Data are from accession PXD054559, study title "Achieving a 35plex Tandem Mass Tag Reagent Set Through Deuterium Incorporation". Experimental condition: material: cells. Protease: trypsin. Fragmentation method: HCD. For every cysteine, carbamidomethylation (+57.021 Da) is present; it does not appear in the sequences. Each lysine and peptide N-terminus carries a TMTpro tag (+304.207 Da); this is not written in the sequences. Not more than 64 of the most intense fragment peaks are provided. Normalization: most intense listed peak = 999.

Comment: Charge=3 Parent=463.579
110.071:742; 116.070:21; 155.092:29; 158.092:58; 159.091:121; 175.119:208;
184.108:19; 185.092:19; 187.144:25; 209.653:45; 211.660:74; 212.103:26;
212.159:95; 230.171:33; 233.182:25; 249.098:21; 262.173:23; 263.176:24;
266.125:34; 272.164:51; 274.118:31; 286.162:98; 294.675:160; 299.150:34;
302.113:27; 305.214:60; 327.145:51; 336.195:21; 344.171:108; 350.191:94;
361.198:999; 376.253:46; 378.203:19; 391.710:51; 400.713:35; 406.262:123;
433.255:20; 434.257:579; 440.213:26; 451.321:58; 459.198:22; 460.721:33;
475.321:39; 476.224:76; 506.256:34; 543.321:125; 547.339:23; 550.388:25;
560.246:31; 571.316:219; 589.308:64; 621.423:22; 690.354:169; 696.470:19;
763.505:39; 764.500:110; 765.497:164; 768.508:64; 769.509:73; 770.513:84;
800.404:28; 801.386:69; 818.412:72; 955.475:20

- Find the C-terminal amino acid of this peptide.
  It is arginine (R).

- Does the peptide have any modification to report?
  No modifications to list.

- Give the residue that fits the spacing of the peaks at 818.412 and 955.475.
  For a gap of 137.063, the match is histidine (H), with residue mass 137.059.

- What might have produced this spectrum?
  #1 EHQTLDWR, probability 99%

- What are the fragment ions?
  m/z 110.071: imm(H)
m/z 158.092: y1-NH3
m/z 159.091: imm(W)
m/z 175.119: y1
m/z 266.125: int HQ
m/z 274.118: int DW-CO
m/z 286.162: b2++
m/z 302.113: int DW
m/z 305.214: whole tag
m/z 344.171: y2-NH3
m/z 350.191: b3++
m/z 361.198: y2
m/z 391.710: b4-H2O++
m/z 400.713: b4++
m/z 406.262: a1
m/z 434.257: b1
m/z 459.198: y3-NH3
m/z 476.224: y3
m/z 506.256: b6-NH3++
m/z 543.321: a2
m/z 571.316: b2
m/z 589.308: y4
m/z 690.354: y5
m/z 800.404: y6-H2O
m/z 801.386: y6-NH3
m/z 818.412: y6
m/z 955.475: y7